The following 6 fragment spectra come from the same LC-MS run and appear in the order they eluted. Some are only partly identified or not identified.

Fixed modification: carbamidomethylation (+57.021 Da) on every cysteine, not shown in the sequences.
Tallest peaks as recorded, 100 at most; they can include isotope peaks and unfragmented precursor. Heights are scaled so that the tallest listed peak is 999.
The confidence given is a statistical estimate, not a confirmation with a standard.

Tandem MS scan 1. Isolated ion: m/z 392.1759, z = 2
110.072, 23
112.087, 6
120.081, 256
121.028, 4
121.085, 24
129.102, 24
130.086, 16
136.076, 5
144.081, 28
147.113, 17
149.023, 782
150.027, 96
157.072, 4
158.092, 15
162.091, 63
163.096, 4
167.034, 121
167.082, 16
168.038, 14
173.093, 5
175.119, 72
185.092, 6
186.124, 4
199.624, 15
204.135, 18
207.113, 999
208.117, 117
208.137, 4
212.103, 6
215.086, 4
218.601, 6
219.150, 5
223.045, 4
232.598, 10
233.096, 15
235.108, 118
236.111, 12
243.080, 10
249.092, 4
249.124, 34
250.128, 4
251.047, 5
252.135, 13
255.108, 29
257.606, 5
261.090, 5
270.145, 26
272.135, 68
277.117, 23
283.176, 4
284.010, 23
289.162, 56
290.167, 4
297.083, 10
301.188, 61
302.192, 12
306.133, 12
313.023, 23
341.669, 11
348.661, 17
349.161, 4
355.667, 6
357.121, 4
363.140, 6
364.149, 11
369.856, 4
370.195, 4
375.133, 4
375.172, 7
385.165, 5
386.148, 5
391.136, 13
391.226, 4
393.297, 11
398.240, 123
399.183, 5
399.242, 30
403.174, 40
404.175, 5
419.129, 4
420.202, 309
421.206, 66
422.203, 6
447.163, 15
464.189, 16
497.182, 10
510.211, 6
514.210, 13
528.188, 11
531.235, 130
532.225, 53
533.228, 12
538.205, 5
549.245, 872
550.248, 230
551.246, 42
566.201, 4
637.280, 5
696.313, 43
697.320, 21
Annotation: 207.113 -> a2, 549.245 -> y4, 420.202 -> y3, 120.081 -> imm(F), 550.248 -> y4 iso1, 531.235 -> y4-H2O, 235.108 -> b2, 208.117 -> a2 iso1, 175.119 -> y1, 272.135 -> y2-NH3, 421.206 -> y3 iso1, 289.162 -> y2, 696.313 -> y5, 551.246 -> y4 iso2, 403.174 -> y3-NH3, 249.124 -> int FE-CO, 121.085 -> imm(F) iso1, 277.117 -> int FE, 697.320 -> y5 iso1, 348.661 -> y5++, 233.096 -> int EM-CO, 158.092 -> y1-NH3, 236.111 -> b2 iso1, 364.149 -> b3, 243.080 -> int EM-H2O, 112.087 -> imm(R-NH3), 261.090 -> int EM, 404.175 -> y3-NH3 iso1, 250.128 -> int FE-CO iso1, 349.161 -> y5++ iso1, 375.133 -> int EMN, 290.167 -> y2 iso1, 357.121 -> int EMN-H2O
Shortlist:
#1 SFEMNR, 99%

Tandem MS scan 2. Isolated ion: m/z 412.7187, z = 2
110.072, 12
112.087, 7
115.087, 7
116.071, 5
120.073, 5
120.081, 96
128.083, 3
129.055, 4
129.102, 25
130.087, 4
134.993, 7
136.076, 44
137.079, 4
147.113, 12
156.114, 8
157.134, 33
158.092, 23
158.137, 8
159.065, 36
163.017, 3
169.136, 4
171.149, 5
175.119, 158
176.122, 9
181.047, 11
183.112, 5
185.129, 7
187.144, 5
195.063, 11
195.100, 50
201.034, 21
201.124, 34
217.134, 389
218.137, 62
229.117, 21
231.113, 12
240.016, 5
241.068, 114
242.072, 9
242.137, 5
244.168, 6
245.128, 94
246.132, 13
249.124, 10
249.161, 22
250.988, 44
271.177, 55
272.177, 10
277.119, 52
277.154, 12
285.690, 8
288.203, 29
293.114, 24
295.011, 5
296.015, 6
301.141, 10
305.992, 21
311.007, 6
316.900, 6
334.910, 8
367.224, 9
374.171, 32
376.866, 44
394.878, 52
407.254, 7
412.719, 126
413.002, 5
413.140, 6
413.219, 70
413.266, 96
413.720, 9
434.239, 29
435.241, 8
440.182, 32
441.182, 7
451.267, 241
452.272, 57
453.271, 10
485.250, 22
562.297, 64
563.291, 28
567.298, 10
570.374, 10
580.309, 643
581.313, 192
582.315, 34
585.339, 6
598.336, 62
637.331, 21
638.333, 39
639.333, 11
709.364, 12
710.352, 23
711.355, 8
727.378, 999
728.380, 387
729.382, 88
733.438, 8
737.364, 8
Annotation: 727.378 -> y5, 580.309 -> y4, 217.134 -> a2, 728.380 -> y5 iso1, 451.267 -> y3, 581.313 -> y4 iso1, 175.119 -> y1, 412.719 -> precursor++, 120.081 -> imm(F), 245.128 -> b2, 729.382 -> y5 iso2, 413.219 -> precursor++ iso1, 562.297 -> y4-H2O, 218.137 -> a2 iso1, 452.272 -> y3 iso1, 271.177 -> y2-NH3, 277.119 -> int FE, 136.076 -> imm(Y), 582.315 -> y4 iso2, 440.182 -> int FEY, 374.171 -> b3, 288.203 -> y2, 434.239 -> y3-NH3, 293.114 -> int EY, 710.352 -> y5-NH3, 158.092 -> y1-NH3, 249.161 -> int YL-CO, 246.132 -> b2 iso1, 709.364 -> y5-H2O, 277.154 -> int YL, 249.124 -> int FE-CO, 453.271 -> y3 iso2, 176.122 -> y1 iso1, 413.720 -> precursor++ iso2, 711.355 -> y5-NH3 iso1, 435.241 -> y3-NH3 iso1, 441.182 -> int FEY iso1, 112.087 -> imm(R-NH3), 137.079 -> imm(Y) iso1
Shortlist:
#1 PFEYLR, 99%

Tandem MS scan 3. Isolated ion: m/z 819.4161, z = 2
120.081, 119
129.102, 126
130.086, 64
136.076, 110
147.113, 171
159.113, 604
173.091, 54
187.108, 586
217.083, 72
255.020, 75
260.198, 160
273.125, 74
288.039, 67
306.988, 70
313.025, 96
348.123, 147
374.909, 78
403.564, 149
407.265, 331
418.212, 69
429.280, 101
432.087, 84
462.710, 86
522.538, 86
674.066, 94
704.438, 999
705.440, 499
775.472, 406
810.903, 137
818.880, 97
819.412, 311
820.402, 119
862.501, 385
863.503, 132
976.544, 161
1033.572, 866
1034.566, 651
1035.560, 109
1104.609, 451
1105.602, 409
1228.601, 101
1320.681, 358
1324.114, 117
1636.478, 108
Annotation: 704.438 -> y6, 1033.572 -> y10, 1034.566 -> y10 iso1, 159.113 -> a2, 187.108 -> b2, 705.440 -> y6 iso1, 1104.609 -> y11, 775.472 -> y7, 862.501 -> y8, 1320.681 -> y13, 407.265 -> y3, 819.412 -> precursor++, 147.113 -> y1, 976.544 -> y9, 260.198 -> y2, 348.123 -> int MN[Deamidated]T, 810.903 -> precursor-NH3++, 863.503 -> y8 iso1, 129.102 -> y1-H2O, 120.081 -> imm(F), 217.083 -> int N[Deamidated]T, 130.086 -> y1-NH3, 173.091 -> int TA
Shortlist:
#1 SVMN[Deamidated]TAGNSAPSLFLK, 99%

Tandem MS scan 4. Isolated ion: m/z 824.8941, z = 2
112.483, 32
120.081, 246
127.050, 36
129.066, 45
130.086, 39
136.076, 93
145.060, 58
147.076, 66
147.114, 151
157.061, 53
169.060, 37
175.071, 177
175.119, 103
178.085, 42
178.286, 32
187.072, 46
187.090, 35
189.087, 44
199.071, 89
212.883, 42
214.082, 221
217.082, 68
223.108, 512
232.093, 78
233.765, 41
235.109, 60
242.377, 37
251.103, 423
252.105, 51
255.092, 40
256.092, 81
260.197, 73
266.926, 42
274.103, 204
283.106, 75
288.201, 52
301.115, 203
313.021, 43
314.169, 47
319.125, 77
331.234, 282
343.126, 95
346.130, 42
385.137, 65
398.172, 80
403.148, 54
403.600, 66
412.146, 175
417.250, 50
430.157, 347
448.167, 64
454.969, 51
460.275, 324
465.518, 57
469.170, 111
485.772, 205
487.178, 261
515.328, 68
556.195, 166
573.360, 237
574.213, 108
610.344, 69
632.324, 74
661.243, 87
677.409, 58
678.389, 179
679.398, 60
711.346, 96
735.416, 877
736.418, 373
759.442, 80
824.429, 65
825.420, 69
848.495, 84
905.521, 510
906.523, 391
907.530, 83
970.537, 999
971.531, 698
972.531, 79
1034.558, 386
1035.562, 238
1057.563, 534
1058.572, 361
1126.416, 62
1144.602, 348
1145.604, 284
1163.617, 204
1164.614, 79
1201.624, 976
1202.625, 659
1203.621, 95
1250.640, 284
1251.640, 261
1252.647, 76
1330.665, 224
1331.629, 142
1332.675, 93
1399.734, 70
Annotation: 970.537 -> y8, 1201.624 -> y11, 1202.625 -> y11 iso1, 1057.563 -> y9, 1058.572 -> y9 iso1, 1144.602 -> y10, 430.157 -> b5-H2O, 460.275 -> y4, 1145.604 -> y10 iso1, 331.234 -> y3, 487.178 -> b6-H2O, 573.360 -> y5, 1330.665 -> y12, 214.082 -> b3-H2O, 485.772 -> y8++, 274.103 -> int GSE, 301.115 -> b4-H2O, 175.071 -> b2, 147.114 -> y1, 574.213 -> b7-H2O, 711.346 -> int PNWLQ[Deamidated]A, 1203.621 -> y11 iso2, 199.071 -> int SE-H2O, 661.243 -> b8-H2O, 256.092 -> int GSE-H2O, 759.442 -> y6, 232.093 -> b3, 319.125 -> b4, 260.197 -> y2, 217.082 -> int SE, 147.076 -> a2, 448.167 -> b5, 145.060 -> int SG, 157.061 -> b2-H2O, 314.169 -> int LQ[Deamidated]A, 187.072 -> int EG, 189.087 -> int SE-CO, 130.086 -> y1-NH3, 169.060 -> int EG-H2O, 127.050 -> int SG-H2O
Shortlist:
#1 SSGSEGSSPNWLQ[Deamidated]ALK, 99%

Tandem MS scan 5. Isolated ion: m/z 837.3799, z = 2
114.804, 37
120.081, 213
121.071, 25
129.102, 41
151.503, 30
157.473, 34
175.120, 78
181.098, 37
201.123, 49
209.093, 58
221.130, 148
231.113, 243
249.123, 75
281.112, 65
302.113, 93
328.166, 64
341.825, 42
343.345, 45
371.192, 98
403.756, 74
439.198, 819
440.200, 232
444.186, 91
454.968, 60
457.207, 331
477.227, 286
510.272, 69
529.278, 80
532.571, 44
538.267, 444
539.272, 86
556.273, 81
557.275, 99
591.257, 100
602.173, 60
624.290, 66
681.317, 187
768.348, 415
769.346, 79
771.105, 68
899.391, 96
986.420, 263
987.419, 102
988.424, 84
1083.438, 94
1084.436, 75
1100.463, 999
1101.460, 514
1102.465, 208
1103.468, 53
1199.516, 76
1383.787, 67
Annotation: 1100.463 -> y10, 1101.460 -> y10 iso1, 768.348 -> y7, 457.207 -> b4-NH3, 477.227 -> y4, 986.420 -> y9, 231.113 -> int FT-H2O, 120.081 -> imm(F), 1102.465 -> y10 iso2, 681.317 -> y6, 221.130 -> int FT-CO, 987.419 -> y9 iso1, 591.257 -> y11-H2O++, 557.275 -> b5-NH3 iso1, 899.391 -> y8, 1083.438 -> y10-NH3, 988.424 -> y9 iso2, 556.273 -> b5-NH3, 769.346 -> y7 iso1, 175.120 -> y1, 1199.516 -> y11, 249.123 -> int FT, 1084.436 -> y10-NH3 iso1, 624.290 -> y5, 209.093 -> b2-NH3, 1103.468 -> y10 iso3, 201.123 -> int TV
Shortlist:
#1 QPFTVNSMSGFGMNR selected as M+1, 65%
#2 Q[Deamidated]PFTVNSMSGFGMNR, 20%

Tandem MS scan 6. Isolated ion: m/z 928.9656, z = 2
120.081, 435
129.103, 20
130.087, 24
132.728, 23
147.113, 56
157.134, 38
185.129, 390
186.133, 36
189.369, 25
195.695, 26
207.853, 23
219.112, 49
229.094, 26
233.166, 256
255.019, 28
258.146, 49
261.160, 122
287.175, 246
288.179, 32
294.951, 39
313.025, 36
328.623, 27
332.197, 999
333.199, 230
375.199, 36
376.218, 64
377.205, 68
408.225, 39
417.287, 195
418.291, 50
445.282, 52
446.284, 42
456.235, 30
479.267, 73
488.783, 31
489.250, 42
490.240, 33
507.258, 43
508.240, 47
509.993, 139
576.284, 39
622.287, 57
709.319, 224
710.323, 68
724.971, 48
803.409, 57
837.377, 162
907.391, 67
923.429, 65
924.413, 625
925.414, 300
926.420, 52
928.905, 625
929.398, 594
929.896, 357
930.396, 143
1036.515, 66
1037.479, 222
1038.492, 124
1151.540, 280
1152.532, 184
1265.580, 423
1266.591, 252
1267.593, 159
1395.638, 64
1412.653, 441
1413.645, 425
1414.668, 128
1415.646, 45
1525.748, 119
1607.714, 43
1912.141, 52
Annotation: 332.197 -> b3, 924.413 -> y8, 1412.653 -> y12, 120.081 -> imm(F), 1413.645 -> y12 iso1, 1265.580 -> y11, 185.129 -> b2, 925.414 -> y8 iso1, 1151.540 -> y10, 233.166 -> int FI-CO, 1266.591 -> y11 iso1, 333.199 -> b3 iso1, 709.319 -> y6, 417.287 -> a4, 837.377 -> y7, 1267.593 -> y11 iso2, 261.160 -> int FI, 479.267 -> int AFIF, 710.323 -> y6 iso1, 907.391 -> y8-NH3, 376.218 -> y3, 803.409 -> b7-NH3, 622.287 -> y5, 147.113 -> y1, 926.420 -> y8 iso2, 445.282 -> b4, 418.291 -> a4 iso1, 219.112 -> int AF, 258.146 -> y2-NH3, 507.258 -> y4, 489.250 -> y4-H2O, 408.225 -> int FIF, 157.134 -> a2, 186.133 -> b2 iso1, 229.094 -> int NN, 130.087 -> y1-NH3, 129.103 -> y1-H2O
Shortlist:
#1 IAFIFNNLSQSN[Deamidated]MTQK, 85%
#2 IAFIFNNLSQSNMTQ[Deamidated]K, 15%

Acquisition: Sample organism: Homo sapiens. Enzyme used for proteolysis: trypsin. Fragmentation used: HCD.